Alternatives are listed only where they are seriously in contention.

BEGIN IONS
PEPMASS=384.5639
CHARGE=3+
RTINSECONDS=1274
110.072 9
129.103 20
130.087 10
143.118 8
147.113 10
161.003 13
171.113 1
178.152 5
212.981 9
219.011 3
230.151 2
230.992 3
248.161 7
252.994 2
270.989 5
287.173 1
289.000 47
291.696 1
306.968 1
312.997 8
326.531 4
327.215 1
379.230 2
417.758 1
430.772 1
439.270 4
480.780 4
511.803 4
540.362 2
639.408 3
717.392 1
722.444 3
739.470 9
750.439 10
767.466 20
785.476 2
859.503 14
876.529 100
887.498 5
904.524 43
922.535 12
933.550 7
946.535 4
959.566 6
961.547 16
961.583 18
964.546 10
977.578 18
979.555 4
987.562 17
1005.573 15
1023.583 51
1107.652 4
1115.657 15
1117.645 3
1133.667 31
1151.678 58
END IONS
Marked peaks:
m/z 110.072: imm(H)
m/z 129.103: y1-18
m/z 130.087: y1-17
m/z 143.118: a2
m/z 147.113: y1
m/z 171.113: b2
m/z 230.151: y2-18
m/z 248.161: y2
m/z 291.696: b5(2+)
m/z 327.215: b3
m/z 639.408: b6
m/z 739.470: a7
m/z 750.439: b7-17
m/z 767.466: b7
m/z 876.529: a8
m/z 887.498: b8-17
m/z 904.524: b8
m/z 964.546: y8-17
m/z 977.578: a9
m/z 987.562: b9-18
m/z 1005.573: b9
m/z 1151.678: p
Best match: GLRVRGQHTK [very strong, 99%]
Modified residues: none; Elemental formula: C48H86N20O13; Matched intensity: 55%; Bond coverage: 7 of 9; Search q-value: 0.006; Protein's organism: Homo sapiens; Neutral mass: 1150.670 Da; Residues the ladder does not order: G1-L2, V4-R5

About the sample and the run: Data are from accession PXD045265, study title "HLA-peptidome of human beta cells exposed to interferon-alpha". Sample from Homo sapiens. Conditions of this sample: strain: ECN90 beta-cell line; material: pancreatic beta cells; treatment: interferon-alpha; fraction: even HPLC fractions pool. Sample preparation did not include digestion with a protease. Spectra were acquired on Q Exactive HF.